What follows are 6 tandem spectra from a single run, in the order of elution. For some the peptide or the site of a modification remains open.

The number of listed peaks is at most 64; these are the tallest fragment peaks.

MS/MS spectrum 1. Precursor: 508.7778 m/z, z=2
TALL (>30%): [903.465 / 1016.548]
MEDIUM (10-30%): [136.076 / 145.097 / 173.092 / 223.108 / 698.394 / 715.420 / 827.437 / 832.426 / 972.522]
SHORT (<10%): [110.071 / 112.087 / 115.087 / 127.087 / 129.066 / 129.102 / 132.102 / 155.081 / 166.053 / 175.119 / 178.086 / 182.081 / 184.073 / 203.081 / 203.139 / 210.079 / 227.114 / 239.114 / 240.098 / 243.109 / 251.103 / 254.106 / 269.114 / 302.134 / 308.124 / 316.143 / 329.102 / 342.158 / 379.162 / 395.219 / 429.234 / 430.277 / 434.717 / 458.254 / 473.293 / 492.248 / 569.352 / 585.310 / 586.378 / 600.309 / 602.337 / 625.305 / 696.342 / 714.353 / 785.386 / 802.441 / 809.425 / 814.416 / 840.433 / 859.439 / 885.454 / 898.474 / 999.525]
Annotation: 132.102 is y1, 203.139 is y2, 430.277 is y4, 586.378 is y5, 715.420 is y6, 458.254 is y8²⁺, 173.092 is b2, 302.134 is b3, 814.416 is b7, 885.454 is b8, 569.352 is y5-NH3, 698.394 is y6-NH3, 827.437 is y7-NH3, 898.474 is y8-NH3, 155.081 is b2-H2O, 434.717 is b8-NH3²⁺, 145.097 is a2, 1016.548 is prec, 112.087 is Imm-R-NH3
Candidate: TAEERARAL
Estimated confidence: 99%
Intensity explained: 50%
Order not fixed by the main ion series: A6-R7

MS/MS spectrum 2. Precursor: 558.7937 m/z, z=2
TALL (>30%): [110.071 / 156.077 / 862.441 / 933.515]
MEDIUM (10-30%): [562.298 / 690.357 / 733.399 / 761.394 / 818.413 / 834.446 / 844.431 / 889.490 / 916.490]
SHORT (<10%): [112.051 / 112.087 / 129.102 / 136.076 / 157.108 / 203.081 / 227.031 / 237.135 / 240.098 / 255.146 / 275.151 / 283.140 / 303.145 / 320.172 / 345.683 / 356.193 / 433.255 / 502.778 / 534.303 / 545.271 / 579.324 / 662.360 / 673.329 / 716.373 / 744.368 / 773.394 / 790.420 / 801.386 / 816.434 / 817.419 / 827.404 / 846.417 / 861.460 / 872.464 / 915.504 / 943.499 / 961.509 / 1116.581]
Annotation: 156.077 is y1, 255.146 is y2, 356.193 is y3, 320.172 is b2, 433.255 is b3, 562.298 is b4, 690.357 is b5, 345.683 is b5²⁺, 761.394 is b6, 862.441 is b7, 961.509 is b8, 237.135 is y2-H2O, 303.145 is b2-NH3, 545.271 is b4-NH3, 673.329 is b5-NH3, 744.368 is b6-NH3, 844.431 is b7-H2O, 943.499 is b8-H2O, 534.303 is a4, 662.360 is a5, 733.399 is a6, 834.446 is a7, 933.515 is a8, 1116.581 is prec, 110.071 is Imm-H, 112.087 is Imm-R-NH3, 136.076 is Imm-Y
Candidate: RYIEQATVH
Estimated confidence: 99%
Intensity explained: 83%
Order not fixed by the main ion series: R1-Y2

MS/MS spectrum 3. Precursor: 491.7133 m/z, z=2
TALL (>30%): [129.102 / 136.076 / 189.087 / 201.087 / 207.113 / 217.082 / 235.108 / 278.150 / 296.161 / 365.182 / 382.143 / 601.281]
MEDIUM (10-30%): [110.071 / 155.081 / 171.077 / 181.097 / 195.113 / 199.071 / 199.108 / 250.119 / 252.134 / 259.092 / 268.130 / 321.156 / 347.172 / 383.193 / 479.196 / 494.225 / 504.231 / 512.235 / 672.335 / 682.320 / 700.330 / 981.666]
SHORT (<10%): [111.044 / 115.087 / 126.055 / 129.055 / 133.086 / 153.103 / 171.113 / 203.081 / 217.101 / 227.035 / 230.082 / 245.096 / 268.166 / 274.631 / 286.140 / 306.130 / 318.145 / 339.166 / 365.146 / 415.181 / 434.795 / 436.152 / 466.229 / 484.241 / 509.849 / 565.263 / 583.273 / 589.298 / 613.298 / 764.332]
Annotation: 306.130 is y3, 504.231 is y5, 601.281 is y6, 235.108 is b2, 382.143 is b3, 479.196 is b4, 764.332 is b7, 201.087 is y2-H2O, 583.273 is y6-H2O, 318.145 is b3-CH4SO, 613.298 is b6-CH4SO, 700.330 is b7-CH4SO, 207.113 is a2, 268.130 is PTS-H2O internal, 278.150 is PPT-H2O internal, 286.140 is PTS internal, 296.161 is PPT internal, 383.193 is PPTS internal, 415.181 is PTSE internal, 512.235 is PPTSE internal, 136.076 is Imm-Y
Candidate: AYM(ox)PPTSEA
Estimated confidence: 99%
Intensity explained: 49%
Order not fixed by the main ion series: A1-Y2, P5-T6, E8-A9

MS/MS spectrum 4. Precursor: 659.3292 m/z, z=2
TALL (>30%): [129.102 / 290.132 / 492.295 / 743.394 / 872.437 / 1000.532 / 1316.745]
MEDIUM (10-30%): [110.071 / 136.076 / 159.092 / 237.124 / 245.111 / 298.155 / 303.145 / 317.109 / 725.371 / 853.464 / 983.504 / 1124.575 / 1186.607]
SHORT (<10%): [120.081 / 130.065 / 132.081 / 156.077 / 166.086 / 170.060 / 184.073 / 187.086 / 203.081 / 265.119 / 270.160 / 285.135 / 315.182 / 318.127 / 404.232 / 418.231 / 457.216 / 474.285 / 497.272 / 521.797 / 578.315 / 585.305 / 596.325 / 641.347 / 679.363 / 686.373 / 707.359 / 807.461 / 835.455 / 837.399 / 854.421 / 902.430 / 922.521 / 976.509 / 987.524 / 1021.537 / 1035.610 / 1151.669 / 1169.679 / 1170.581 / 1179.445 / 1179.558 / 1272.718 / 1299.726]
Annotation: 166.086 is y1, 303.145 is y2, 686.373 is y5, 743.394 is y6, 872.437 is y7, 1000.532 is y8, 1186.607 is y9, 318.127 is b2, 902.430 is b7, 285.135 is y2-H2O, 854.421 is y7-H2O, 983.504 is y8-NH3, 290.132 is a2, 418.231 is a3, 315.182 is WK internal, 457.216 is EGNR internal, 110.071 is Imm-H, 120.081 is Imm-F, 159.092 is Imm-W
Candidate: MWKEGNRIHF
Estimated confidence: 99%
Intensity explained: 52%
Order not fixed by the main ion series: N6-R7

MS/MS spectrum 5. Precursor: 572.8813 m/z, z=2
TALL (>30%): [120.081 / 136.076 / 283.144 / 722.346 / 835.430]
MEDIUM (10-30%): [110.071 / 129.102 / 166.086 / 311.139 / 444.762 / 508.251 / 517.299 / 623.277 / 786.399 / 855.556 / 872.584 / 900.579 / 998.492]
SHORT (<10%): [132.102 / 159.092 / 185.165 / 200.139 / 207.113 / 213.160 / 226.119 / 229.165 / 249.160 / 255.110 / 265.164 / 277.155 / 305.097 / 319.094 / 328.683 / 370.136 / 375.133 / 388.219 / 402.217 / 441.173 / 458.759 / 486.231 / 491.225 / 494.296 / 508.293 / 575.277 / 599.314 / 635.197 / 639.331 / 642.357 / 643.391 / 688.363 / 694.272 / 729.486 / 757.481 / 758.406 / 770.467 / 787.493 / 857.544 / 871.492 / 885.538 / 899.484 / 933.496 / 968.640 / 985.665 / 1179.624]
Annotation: 132.102 is y1, 787.493 is b6, 900.579 is b7, 770.467 is b6-NH3, 872.584 is a7, 120.081 is Imm-F
Candidate: KRLKFNILL
Estimated confidence: 90%
Intensity explained: 19%
Order not fixed by the main ion series: K1-N6
Likely interfering peptide: FYIVDRDAF (2+, m/z 573.28): 166.086 is y1, 311.139 is b2, 508.251 is y4, 623.277 is y5, 722.346 is y6, 835.430 is y7, 998.492 is y8

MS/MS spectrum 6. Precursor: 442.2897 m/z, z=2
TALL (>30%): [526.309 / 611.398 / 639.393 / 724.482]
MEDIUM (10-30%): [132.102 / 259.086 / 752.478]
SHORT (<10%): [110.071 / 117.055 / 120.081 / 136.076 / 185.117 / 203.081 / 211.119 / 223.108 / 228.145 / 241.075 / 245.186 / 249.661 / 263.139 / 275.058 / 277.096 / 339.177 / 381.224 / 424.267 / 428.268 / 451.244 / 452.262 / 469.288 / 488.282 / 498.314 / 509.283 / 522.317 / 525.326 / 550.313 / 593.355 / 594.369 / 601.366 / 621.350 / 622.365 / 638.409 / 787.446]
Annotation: 132.102 is y1, 245.186 is y2, 228.145 is b2, 469.288 is b4, 526.309 is b5, 639.393 is b6, 752.478 is b7, 211.119 is b2-NH3, 452.262 is b4-NH3, 509.283 is b5-NH3, 622.365 is b6-NH3, 498.314 is a5, 611.398 is a6, 724.482 is a7
Candidate: ARLQGLIL
Estimated confidence: 40%
Not ruled out: ARAGLGLLL - 35%; RAAGLGLLL - 15%
More than one sequence is compatible with the scan.

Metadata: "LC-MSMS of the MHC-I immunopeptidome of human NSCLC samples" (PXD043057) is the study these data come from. This sample is of Homo sapiens origin. Experimental condition: material: lung tumor tissue; clinical group: non-small cell lung carcinoma; extract: MHC class I immunoprecipitation (W6/32), eluted peptides. No protease digestion was performed before the peptides were measured. Analysis was carried out on orbitrap.